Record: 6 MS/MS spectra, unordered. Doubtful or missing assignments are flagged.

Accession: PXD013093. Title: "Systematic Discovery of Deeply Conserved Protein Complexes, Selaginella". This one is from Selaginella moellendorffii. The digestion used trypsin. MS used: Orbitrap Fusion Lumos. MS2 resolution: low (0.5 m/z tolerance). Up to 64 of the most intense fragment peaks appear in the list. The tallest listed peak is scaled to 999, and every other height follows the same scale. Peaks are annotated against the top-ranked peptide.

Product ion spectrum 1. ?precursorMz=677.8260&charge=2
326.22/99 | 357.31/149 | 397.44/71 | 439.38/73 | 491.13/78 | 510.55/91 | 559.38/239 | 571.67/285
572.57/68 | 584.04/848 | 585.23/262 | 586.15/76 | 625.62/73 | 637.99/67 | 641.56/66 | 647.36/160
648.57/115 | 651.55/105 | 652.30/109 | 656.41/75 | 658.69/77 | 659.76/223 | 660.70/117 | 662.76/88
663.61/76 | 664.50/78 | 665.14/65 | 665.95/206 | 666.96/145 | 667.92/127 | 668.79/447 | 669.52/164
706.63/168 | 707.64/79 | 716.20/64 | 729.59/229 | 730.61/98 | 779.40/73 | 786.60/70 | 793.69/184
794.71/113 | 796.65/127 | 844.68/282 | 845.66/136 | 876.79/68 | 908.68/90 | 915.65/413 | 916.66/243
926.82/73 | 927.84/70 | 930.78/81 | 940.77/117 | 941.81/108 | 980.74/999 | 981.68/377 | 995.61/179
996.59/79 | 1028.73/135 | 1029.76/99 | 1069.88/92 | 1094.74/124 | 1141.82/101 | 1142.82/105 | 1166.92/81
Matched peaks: none made
Candidate sequences: not identified

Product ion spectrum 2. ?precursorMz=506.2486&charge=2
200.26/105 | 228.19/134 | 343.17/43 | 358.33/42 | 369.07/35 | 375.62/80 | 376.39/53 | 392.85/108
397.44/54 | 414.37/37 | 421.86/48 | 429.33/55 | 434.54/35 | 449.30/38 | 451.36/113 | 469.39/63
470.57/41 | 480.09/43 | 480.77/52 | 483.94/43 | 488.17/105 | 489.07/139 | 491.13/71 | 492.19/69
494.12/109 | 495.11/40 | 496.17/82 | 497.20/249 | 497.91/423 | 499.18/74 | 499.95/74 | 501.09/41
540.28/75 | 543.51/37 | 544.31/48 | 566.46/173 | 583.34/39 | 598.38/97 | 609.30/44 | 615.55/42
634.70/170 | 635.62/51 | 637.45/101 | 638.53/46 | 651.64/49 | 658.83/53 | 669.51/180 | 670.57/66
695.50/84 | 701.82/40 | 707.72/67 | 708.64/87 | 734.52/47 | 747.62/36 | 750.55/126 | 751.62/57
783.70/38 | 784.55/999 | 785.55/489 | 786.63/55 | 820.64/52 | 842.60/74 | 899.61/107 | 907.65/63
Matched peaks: 200.26 is a2, 228.19 is b2, 343.17 is b3, 392.85 is y6^2, 414.37 is b4, 451.36 is y3-H2O, 469.39 is y3, 497.20 is p-H2O^2, 543.51 is b5, 598.38 is y4, 669.51 is y5, 670.57 is y5 13C, 784.55 is y6, 785.55 is y6 13C
Candidate sequences:
- NLDAEFFR (0.65)

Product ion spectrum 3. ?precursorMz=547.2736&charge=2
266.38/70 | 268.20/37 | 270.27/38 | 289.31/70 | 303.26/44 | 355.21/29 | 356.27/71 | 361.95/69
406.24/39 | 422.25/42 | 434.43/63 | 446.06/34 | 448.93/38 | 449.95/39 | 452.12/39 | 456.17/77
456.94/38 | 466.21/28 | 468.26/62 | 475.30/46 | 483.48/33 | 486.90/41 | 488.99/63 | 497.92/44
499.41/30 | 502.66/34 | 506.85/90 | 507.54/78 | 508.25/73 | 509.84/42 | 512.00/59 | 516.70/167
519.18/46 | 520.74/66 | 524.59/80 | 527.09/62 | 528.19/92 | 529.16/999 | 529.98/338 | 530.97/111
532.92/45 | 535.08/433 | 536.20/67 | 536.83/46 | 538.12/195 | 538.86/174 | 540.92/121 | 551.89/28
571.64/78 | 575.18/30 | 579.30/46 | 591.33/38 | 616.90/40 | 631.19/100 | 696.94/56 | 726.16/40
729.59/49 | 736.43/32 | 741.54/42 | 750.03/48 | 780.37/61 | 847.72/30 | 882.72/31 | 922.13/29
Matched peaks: none made
Candidate sequences: unidentified

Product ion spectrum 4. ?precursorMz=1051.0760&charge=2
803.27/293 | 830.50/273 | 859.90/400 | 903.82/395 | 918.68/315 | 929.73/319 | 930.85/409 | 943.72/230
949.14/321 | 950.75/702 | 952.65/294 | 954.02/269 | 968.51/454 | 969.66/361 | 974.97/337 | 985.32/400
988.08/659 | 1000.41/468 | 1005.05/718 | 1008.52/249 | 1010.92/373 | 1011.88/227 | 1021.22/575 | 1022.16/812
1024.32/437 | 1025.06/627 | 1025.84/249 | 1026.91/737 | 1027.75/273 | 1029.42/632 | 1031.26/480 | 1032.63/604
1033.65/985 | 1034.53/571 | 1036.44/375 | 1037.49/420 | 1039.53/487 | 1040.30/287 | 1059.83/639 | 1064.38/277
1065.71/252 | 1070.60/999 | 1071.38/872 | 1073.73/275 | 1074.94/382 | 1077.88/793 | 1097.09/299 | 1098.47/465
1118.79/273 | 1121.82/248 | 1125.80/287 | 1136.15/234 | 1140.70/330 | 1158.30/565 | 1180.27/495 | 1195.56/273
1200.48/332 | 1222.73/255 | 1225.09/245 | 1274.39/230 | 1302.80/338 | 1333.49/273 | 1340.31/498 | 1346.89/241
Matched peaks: none made
Candidate sequences: no reliable match

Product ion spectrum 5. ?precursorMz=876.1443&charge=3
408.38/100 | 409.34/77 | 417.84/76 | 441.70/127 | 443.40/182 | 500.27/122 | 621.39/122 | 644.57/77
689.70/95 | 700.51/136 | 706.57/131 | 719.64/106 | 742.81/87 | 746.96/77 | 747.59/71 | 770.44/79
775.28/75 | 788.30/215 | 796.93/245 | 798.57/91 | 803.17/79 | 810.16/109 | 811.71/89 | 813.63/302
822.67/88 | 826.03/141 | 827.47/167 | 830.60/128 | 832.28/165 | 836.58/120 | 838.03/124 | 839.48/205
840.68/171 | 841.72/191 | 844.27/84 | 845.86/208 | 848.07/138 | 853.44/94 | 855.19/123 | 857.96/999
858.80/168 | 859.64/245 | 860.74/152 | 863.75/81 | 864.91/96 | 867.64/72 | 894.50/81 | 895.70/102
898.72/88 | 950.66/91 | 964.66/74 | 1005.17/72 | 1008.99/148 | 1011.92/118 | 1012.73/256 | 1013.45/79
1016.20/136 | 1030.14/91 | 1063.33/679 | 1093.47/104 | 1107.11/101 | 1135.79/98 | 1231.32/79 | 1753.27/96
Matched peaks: none made
Candidate sequences: not identified

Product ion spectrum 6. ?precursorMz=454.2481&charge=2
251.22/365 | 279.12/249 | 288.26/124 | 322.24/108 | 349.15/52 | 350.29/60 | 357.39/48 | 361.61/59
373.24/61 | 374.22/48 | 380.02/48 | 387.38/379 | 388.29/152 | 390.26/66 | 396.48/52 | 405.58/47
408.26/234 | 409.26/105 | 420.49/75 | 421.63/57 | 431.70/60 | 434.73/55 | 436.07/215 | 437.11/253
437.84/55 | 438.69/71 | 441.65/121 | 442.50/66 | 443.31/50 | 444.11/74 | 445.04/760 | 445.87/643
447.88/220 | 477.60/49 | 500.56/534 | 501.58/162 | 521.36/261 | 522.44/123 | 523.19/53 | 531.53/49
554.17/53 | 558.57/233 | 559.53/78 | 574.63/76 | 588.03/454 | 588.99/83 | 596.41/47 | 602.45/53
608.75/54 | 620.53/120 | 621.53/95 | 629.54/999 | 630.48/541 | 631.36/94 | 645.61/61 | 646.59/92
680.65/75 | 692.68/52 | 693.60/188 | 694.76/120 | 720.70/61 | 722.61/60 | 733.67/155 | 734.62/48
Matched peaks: 288.26 is y2, 387.38 is y3, 445.04 is p-H2O^2, 521.36 is b4, 522.44 is b4 13C, 602.45 is b5-H2O, 620.53 is b5, 733.67 is b6, 734.62 is b6 13C
Candidate sequences:
- YIEDVLR (0.30)
- EVYEVLR (0.15)